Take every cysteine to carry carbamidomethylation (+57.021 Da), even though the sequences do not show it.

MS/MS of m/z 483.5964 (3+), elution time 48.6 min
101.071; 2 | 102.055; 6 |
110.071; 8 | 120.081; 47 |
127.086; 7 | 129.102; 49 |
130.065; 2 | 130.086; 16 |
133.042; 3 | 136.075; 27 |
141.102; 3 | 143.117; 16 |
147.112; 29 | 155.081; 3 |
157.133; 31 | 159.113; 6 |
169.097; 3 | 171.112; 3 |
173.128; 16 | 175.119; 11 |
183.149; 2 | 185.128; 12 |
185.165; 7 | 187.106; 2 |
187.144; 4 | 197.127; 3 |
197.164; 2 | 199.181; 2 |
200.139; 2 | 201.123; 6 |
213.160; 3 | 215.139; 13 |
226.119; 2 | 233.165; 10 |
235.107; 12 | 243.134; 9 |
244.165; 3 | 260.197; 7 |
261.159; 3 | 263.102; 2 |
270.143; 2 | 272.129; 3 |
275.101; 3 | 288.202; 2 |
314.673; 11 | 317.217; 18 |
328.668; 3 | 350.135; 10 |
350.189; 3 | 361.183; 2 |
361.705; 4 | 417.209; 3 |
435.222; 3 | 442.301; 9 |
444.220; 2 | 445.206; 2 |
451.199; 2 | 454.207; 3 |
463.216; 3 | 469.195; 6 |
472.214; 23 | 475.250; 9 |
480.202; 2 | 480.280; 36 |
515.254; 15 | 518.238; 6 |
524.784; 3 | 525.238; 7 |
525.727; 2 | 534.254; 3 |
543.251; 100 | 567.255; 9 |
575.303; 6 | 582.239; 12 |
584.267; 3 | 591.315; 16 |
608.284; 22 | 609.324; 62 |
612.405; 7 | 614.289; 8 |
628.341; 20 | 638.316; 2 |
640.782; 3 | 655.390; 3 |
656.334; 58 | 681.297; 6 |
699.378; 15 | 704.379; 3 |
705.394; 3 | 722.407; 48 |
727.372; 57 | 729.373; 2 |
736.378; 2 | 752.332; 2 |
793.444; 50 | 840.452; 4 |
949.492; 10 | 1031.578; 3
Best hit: ERGEALAIEYGIK (99%)
Molecular formula: C64H105N17O21
Calculated mass: 1447.7671 Da
Error: +0.2 ppm
Backbone bonds with an ion: 9 of 12
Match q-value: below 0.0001
Residues the ladder does not order: E1-E4
Identified fragments:
a1 102.055
y1-H2O 129.102
y1-NH3 130.086
immonium Y 136.075
int(GI-CO) 143.117
y1 147.112
int(AL-CO) 157.133
y3++ 159.113
int(GI) 171.112
int(AL) 185.128
int(IE-CO) 215.139
int(IE) 243.134
y2 260.197
b5++ 272.129
y3 317.217
b6++ 328.668
int(EYG) 350.135
y6++ 361.705
a4 444.220
b4-H2O 454.207
int(IEYG) 463.216
b4 472.214
y4 480.280
a5 515.254
b5-H2O 525.238
b5 543.251
y5-H2O 591.315
y5 609.324
a6 628.341
b6 656.334
a7 699.378
y6 722.407
b7 727.372
y7 793.444
b8 840.452

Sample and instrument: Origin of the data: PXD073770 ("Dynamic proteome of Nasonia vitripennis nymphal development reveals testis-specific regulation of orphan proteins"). Species of origin: Nasonia vitripennis. Proteins were subjected to digestion with trypsin. Spectra were acquired on Q Exactive HF.